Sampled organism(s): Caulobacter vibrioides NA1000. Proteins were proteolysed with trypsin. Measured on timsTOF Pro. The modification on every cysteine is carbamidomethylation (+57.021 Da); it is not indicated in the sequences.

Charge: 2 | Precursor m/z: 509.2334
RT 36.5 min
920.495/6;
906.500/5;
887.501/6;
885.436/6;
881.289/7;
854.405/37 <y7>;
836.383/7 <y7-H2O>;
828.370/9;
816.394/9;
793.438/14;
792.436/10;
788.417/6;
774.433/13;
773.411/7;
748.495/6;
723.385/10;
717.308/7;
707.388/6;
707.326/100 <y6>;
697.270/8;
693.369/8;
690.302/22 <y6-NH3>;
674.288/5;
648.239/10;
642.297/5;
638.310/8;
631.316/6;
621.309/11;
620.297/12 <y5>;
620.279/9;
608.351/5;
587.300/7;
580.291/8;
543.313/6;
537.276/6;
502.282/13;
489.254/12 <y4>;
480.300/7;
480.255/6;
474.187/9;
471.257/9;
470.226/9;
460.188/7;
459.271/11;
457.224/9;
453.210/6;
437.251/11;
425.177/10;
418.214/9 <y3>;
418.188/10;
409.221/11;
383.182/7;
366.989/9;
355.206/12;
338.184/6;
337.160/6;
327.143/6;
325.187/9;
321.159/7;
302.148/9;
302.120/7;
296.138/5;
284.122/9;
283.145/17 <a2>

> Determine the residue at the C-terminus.
Arginine (R)

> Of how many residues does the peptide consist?
8 residues.

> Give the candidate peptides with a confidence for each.
YFSMAGWR
Confidence: 0.99

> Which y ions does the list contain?
y3, y4, y5, y6 and y7.

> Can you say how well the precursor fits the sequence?
The calculated m/z comes out at 509.2342, for an error of -1.5 ppm.

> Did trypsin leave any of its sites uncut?
There are none.

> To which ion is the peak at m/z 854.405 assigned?
What appears at m/z 854.405 is y7, namely the last 7 residues (FSMAGWR), charge 1+.